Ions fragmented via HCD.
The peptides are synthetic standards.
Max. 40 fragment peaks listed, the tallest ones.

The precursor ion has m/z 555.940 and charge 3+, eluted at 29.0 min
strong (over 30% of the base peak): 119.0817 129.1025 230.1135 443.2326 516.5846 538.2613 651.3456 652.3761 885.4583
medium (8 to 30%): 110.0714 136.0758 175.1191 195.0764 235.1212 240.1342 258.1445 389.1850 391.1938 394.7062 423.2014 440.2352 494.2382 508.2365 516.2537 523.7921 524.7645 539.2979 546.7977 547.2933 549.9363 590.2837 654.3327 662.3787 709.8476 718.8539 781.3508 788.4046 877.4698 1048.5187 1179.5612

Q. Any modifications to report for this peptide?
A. Modifications to report: none.

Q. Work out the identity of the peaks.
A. y1 = 175.1191, y3 = 391.1938, y4 = 538.2613, y5 = 651.3456, y6 = 788.4046, y6^2 = 394.7062, y7 = 885.4583, y7^2 = 443.2326, y8 = 1048.5187, y8^2 = 524.7645, y9 = 1179.5612, y9^2 = 590.2837, y10^2 = 654.3327, y11^2 = 718.8539, b2 = 230.1135, b6 = 781.3508, b8^2 = 508.2365, y8-NH3^2 = 516.2537, y11-H2O^2 = 709.8476, b4-H2O^2 = 235.1212, precursor-H2O^3 = 549.9363, int. EK-H2O = 240.1342, int. EK = 258.1445, int. EKM = 389.1850, imm(H) = 110.0714, imm(Y) = 136.0758

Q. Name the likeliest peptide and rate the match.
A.
1. TQEKMYPHLFSER 0.99

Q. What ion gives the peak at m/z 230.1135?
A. m/z 230.1135 = b2; the first 2 residues (TQ), charge 1+.

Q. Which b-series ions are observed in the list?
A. b2, b6 and b8.

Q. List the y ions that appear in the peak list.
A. y1, y3, y4, y5, y6, y7, y8, y9, y10 and y11.